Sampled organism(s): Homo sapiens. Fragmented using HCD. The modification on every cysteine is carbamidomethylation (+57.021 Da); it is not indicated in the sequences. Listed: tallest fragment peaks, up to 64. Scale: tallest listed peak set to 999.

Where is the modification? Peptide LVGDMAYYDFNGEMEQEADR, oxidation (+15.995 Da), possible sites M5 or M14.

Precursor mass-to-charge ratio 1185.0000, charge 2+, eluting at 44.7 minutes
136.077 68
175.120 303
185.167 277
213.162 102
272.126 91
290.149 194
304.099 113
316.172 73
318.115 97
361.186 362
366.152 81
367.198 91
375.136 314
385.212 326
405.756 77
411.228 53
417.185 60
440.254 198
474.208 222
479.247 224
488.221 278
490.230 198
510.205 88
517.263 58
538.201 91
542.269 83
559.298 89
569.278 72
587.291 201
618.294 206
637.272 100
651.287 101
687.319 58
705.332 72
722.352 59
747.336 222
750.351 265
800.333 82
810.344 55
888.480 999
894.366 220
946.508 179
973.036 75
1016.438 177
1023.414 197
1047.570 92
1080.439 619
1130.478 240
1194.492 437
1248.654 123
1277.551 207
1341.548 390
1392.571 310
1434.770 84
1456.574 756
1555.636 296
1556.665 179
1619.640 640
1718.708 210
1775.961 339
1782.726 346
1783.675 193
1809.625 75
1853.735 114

The observation of y9 at 1080.439, y12 at 1456.574 and y13 at 1619.640 is consistent with M14 and inconsistent with M5. LVGDMAYYDFNGEM(ox)EQEADR, with M14 as the site.

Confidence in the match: near certain
Matched peaks:
imm Y: 136.077
y1: 175.120
a2: 185.167
b2: 213.162
int(VGD): 272.126
y2: 290.149
int(GDM): 304.099
int(DMA): 318.115
y3: 361.186
int(MAY): 366.152
b4-H2O: 367.198
int(GDMA): 375.136
b4: 385.212
y4: 490.230
a6: 559.298
b6-H2O: 569.278
b6: 587.291
y5: 618.294
y6: 747.336
b7: 750.351
y7: 894.366
y9-CH4SO: 1016.438
y8: 1023.414
y9: 1080.439
y10-CH4SO: 1130.478
y10: 1194.492
y11-CH4SO: 1277.551
y11: 1341.548
y12-CH4SO: 1392.571
y12: 1456.574
y13-CH4SO: 1555.636
y13: 1619.640
y14-CH4SO: 1718.708
y14: 1782.726
y15: 1853.735